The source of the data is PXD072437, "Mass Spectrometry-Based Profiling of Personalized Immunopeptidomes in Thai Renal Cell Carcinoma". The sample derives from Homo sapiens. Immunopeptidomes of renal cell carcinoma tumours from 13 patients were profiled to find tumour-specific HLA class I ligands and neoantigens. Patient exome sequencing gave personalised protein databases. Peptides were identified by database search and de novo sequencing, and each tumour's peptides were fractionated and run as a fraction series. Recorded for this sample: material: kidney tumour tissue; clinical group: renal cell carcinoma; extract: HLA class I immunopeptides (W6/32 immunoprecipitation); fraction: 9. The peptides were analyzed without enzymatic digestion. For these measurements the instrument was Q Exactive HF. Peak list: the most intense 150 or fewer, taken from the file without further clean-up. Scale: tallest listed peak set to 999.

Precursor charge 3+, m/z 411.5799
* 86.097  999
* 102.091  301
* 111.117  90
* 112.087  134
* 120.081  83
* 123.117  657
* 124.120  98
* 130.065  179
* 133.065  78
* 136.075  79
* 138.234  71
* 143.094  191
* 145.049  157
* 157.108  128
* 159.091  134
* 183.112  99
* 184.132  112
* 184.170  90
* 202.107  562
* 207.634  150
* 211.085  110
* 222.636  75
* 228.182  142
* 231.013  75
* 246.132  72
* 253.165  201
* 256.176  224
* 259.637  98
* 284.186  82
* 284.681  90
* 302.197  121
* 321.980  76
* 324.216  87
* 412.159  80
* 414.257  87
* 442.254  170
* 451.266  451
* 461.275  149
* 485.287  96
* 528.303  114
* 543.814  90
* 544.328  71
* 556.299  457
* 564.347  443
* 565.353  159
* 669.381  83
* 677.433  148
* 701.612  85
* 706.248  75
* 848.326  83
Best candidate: RVWNLIRYI, probability 0.99
PTMs: none | Elemental formula: C59H93N17O12 | Monoisotopic mass: 1231.7190 Da | Bond coverage: 5 of 8 | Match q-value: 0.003 | Protein match: HLA class II histocompatibility antigen, DR beta 4 chain (HLA-DRB4, P13762) | Location: 52-60 | Measured neutral mass: 1231.718 Da
Assigned peaks:
| m/z | ion |
|---|---|
| 86.097 | imm. L/I |
| 112.087 | imm. R-NH3 |
| 120.081 | b2-NH3^2 |
| 136.075 | imm. Y |
| 159.091 | imm. W |
| 228.182 | a2 |
| 256.176 | b2 |
| 414.257 | a3 |
| 442.254 | b3 |
| 451.266 | y3 |
| 461.275 | b7-NH3^2 |
| 528.303 | a4 |
| 556.299 | b4 |
| 564.347 | y4 |
| 565.353 | y4 isotope |
| 669.381 | b5 |
| 677.433 | y5 |